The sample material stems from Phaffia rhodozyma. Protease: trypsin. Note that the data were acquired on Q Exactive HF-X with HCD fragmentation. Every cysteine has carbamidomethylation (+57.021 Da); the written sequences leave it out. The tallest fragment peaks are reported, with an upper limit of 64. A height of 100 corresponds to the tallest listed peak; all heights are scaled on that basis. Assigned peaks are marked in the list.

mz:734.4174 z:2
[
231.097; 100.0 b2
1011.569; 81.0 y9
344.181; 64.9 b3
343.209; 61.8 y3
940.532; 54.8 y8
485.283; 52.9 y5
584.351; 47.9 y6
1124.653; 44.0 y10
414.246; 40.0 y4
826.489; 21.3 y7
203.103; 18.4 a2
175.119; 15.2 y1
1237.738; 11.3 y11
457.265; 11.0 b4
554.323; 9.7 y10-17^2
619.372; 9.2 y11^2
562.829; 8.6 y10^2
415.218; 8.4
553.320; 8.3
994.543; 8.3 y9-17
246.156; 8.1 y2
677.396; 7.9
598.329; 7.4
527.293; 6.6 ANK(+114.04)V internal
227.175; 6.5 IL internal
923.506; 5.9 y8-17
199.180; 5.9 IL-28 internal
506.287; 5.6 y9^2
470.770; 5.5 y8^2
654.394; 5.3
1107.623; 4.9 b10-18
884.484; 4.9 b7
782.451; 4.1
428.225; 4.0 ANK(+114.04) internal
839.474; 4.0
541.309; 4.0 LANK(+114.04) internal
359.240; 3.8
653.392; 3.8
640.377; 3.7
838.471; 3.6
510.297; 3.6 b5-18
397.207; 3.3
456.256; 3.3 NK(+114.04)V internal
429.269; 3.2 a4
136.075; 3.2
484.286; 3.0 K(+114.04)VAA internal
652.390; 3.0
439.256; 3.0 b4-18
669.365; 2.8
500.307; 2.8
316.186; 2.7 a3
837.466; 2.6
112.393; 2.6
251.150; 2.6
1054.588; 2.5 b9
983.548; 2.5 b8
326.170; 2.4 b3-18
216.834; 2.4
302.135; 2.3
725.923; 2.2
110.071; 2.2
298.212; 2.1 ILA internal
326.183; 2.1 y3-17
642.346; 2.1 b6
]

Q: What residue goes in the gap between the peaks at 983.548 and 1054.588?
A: Gap of 71.040 observed, consistent with residue mass 71.037 for alanine (A).

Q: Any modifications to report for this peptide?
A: Yes, report a diglycine remnant of ubiquitin on K7.

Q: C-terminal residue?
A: Arginine, symbol R.

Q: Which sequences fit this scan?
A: TEILANK(+114.04)VAAPAR
P(correct): 0.99
Other possibilities: none

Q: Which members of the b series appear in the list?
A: b2, b3, b4, b6, b7, b8 and b9.

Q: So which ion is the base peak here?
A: The ion observed at m/z 231.097 is b2. It represents the first 2 residues (TE), charge 1+.

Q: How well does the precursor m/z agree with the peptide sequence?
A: The m/z should be 734.4175 in theory, so the error is -0.2 ppm.